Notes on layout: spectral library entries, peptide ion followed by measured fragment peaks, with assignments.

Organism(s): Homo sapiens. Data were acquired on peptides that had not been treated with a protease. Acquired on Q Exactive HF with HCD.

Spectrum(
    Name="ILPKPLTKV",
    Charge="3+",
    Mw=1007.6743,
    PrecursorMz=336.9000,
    data=[(86.097, 999, "imm(L/I)"), (129.103, 823), (557.366, 375, "y5"), (199.181, 361, "a2"), (70.066, 248, "imm(P)"), (226.156, 229, "int PK"), (391.760, 164, "y7^2"), (72.082, 120, "imm(V)"), (230.151, 114, "int TK"), (143.118, 105), (347.230, 104, "y3"), (84.081, 91, "imm(K-17)"), (213.370, 88), (211.144, 87, "int LP"), (246.181, 72, "y2"), (110.072, 70), (312.193, 65, "int PLT"), (308.808, 64), (440.288, 62, "int KPLT"), (333.221, 59), (227.176, 58, "b2"), (308.900, 57), (326.219, 52), (514.373, 43), (236.879, 41), (318.884, 39), (469.776, 39), (295.837, 37), (376.744, 37), (120.081, 37), (343.235, 37, "y6^2"), (84.045, 35), (342.227, 35), (115.087, 35), (458.298, 34), (279.187, 33, "y5^2"), (262.878, 32), (118.087, 32, "y1"), (253.881, 31), (685.461, 31, "y6"), (301.161, 30), (102.056, 30), (539.356, 30, "y5-18"), (651.432, 29), (422.276, 28), (434.257, 28), (498.340, 28), (212.139, 26, "int TK-18"), (74.061, 25, "imm(T)"), (324.031, 25), (86.100, 25), (116.071, 24), (129.097, 23), (448.302, 23, "y8^2"), (313.848, 23), (347.178, 22), (226.145, 22), (319.014, 22), (75.021, 22), (364.197, 22), (173.129, 21), (136.076, 21), (183.149, 21, "int LP-28"), (171.113, 20)]
)
Probability: 0.99

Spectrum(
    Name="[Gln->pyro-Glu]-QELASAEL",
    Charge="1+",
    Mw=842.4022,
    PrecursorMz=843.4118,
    data=[(354.167, 999, "b3"), (425.203, 619, "b4"), (494.226, 402, "b5-18"), (86.097, 228, "imm(L/I)"), (211.648, 219), (288.119, 175, "int SAE"), (159.077, 172, "int AS"), (512.237, 157, "b5"), (243.134, 156, "y2-18"), (326.171, 152, "a3"), (397.209, 119, "a4"), (565.263, 106, "b6-18"), (201.087, 105, "int AE"), (133.086, 88), (254.150, 76, "int LAS-18"), (261.145, 74, "y2"), (89.060, 68), (359.157, 62, "int ASAE"), (272.160, 51, "int LAS"), (301.169, 46), (484.240, 41, "a5"), (301.154, 37), (212.103, 34, "int ASA-18"), (470.335, 32), (230.113, 30, "int ASA"), (331.163, 29), (762.511, 29), (129.103, 29), (131.082, 29, "int AS-28"), (826.885, 29), (80.438, 29), (341.145, 28), (173.093, 28, "int AE-28"), (651.215, 27), (70.066, 27), (442.228, 27), (260.125, 26), (449.809, 26), (120.353, 25), (87.045, 25), (102.765, 24), (471.918, 24), (334.715, 24), (389.467, 24), (197.129, 24), (378.166, 23), (275.763, 23), (64.810, 23), (423.754, 23), (376.532, 23), (229.585, 23), (94.289, 23), (83.579, 23), (74.965, 22), (447.874, 22), (291.683, 22), (62.645, 21), (241.082, 21, "b2")]
)
Probability: 0.98

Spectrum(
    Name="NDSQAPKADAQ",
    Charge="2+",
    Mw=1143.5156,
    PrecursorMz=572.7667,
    data=[(629.326, 999, "y6"), (230.078, 789, "b2"), (700.364, 504, "y7"), (387.188, 497), (147.077, 453, "y1"), (483.257, 400, "int PKADA"), (500.709, 280), (202.082, 277, "a2"), (226.155, 273, "int PK"), (130.050, 225, "y1-17"), (112.051, 221), (136.062, 218), (915.454, 211, "y9"), (184.072, 195), (299.099, 180, "b3-18"), (216.098, 178, "int SQ"), (88.040, 171, "imm(D)"), (212.489, 165), (298.140, 162), (129.103, 155), (412.221, 155, "int PKAD"), (811.396, 135, "y8-17"), (317.109, 134, "b3"), (218.114, 132, "y2"), (427.158, 130, "b4-18"), (532.274, 123, "y5"), (201.087, 123, "y2-17"), (554.293, 121), (185.056, 110), (169.097, 109, "int AP"), (516.205, 108, "b5"), (611.316, 99, "y6-18"), (87.056, 97, "a1"), (101.071, 97, "imm(Q)"), (213.050, 96, "b2-17"), (612.301, 94, "y6-17"), (498.718, 91), (363.790, 91), (810.412, 77, "y8-18"), (297.192, 76, "int APK"), (186.087, 76), (381.800, 76), (84.045, 76, "imm(Q-17)"), (282.072, 72), (212.067, 70, "b2-18"), (287.135, 67, "int SQA"), (499.179, 66, "b5-17"), (682.351, 62, "y7-18"), (455.263, 62), (300.083, 62, "b3-17"), (410.131, 61), (554.687, 58), (84.082, 58, "imm(K-17)"), (341.109, 57), (683.340, 56, "y7-17"), (167.046, 55), (414.200, 55), (483.221, 55), (594.286, 54), (219.097, 54), (301.162, 53), (404.178, 53, "y4"), (444.744, 53), (334.136, 50)]
)
Probability: 0.99

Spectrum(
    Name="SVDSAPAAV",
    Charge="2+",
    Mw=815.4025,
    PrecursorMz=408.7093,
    data=[(118.087, 999, "y1"), (72.082, 932, "imm(V)"), (159.113, 747, "a2"), (86.097, 548), (189.124, 381, "y2"), (70.066, 368, "imm(P)"), (169.097, 273, "b2-18"), (187.108, 267, "b2"), (129.103, 266), (240.135, 266, "int APA"), (120.081, 265), (132.102, 218), (357.214, 213, "y4"), (442.195, 200, "b5-18"), (84.081, 195), (110.072, 161), (212.922, 158), (136.076, 133), (309.157, 123), (102.056, 118), (84.045, 114), (460.205, 102, "b5"), (115.087, 97), (256.093, 94), (424.183, 94), (453.744, 91), (143.118, 84), (371.157, 84, "b4-18"), (141.066, 80, "int SA-18"), (74.061, 80), (327.167, 78, "int SAPA"), (141.102, 75), (159.077, 75, "int SA"), (302.135, 74, "b3"), (390.819, 72), (362.822, 70), (304.169, 69), (186.124, 65), (133.086, 64), (60.045, 61, "a1"), (173.092, 61), (297.592, 59), (284.124, 56, "b3-18"), (187.072, 56), (397.173, 56), (238.119, 52), (157.134, 52), (336.201, 51), (213.123, 51), (557.257, 50, "b6"), (337.187, 50), (229.002, 49), (470.228, 49), (101.072, 49), (258.145, 48), (183.113, 47), (311.172, 46, "int APAA"), (439.745, 46), (355.163, 44), (328.150, 43), (185.129, 41), (389.167, 41, "b4"), (414.199, 40), (201.123, 40)]
)
Probability: 0.99